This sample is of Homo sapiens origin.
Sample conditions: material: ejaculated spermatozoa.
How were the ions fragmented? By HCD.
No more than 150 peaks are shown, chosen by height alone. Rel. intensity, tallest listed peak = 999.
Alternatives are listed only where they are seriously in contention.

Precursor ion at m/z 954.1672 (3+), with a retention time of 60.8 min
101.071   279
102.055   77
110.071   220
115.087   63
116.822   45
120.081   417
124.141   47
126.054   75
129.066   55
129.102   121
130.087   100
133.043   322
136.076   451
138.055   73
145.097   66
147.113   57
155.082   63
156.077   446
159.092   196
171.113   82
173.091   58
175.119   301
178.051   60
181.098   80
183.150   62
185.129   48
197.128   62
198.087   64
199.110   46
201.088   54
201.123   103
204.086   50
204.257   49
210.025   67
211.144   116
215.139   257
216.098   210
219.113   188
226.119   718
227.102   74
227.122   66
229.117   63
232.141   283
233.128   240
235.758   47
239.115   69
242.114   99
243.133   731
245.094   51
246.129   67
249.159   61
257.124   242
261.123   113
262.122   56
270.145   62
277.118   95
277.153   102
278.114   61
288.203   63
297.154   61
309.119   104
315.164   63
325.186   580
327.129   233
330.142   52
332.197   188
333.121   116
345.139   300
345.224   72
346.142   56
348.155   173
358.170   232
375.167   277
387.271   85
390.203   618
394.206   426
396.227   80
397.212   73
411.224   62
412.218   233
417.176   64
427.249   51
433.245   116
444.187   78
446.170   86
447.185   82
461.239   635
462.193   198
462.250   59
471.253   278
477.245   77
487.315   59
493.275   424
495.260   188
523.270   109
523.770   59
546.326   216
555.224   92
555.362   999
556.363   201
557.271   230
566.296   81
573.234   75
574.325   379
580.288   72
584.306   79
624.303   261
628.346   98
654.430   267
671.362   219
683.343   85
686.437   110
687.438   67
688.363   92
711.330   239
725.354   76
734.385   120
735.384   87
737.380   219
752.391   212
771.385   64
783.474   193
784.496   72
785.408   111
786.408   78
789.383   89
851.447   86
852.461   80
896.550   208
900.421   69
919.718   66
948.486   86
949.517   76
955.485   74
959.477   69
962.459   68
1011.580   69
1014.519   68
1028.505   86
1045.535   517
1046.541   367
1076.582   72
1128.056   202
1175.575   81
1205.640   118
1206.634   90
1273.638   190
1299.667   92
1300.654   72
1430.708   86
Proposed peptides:
1. LEFAIYPAPQVSTAVVEPYNSILTTH	0.99
Mods: none
Elemental formula: C133H202N30O40
Matched intensity: 46%
Marked peaks:
156.08: y1
257.12: y2
129.07: y2^2
358.17: y3
471.25: y4
671.36: y6
785.41: y7
948.49: y8
1045.54: y9
523.27: y9^2
1273.64: y11
243.13: b2
390.20: b3
461.24: b4
574.33: b5
737.38: b6
239.12: y2-18
1028.51: y9-17
1300.65: y24-18^2
1299.67: b12-17
215.14: a2
433.25: a4
546.33: a5
297.15: int(APQ)
315.16: int(QVS)
325.19: int(PQV)
330.14: int(EFA-18)
332.20: int(FAI)
348.16: int(EFA)
375.17: int(PYN)
394.21: int(PAPQ)
412.22: int(PQVS)
493.28: int(PAPQV)
495.26: int(FAIY)
584.31: int(PQVSTA)
688.36: int(PYNSIL)
101.07: immonium Q
102.06: immonium E
110.07: immonium H
120.08: immonium F
136.08: immonium Y
523.77: y9^2 M+1
786.41: y7 M+1
1046.54: y9 M+1